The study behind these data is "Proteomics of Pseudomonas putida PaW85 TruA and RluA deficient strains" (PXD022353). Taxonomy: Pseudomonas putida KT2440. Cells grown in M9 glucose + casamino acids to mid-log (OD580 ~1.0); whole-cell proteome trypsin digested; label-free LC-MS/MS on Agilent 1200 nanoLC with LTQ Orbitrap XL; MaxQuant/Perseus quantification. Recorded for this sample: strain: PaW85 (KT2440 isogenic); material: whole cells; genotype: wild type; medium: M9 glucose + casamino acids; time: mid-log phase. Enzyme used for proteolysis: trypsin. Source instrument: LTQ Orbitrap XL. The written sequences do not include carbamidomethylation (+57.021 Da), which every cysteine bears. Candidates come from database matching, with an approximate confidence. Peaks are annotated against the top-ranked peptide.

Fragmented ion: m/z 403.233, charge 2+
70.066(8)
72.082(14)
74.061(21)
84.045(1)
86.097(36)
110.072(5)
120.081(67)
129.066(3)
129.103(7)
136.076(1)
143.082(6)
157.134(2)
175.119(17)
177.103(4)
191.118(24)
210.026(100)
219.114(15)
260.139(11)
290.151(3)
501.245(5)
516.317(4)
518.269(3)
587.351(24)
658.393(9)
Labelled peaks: y1+ 175.12, y4+ 516.32, y5+ 587.35, b2+ 219.11, b3+ 290.15, a2+ 191.12, immonium V 72.08, immonium E-H2O 84.05, immonium L/I 86.10, immonium F 120.08
Possible sequences:
  AFAEVLR, 0.40
  FAALLDR, 0.20
  another sequence or form, 0.40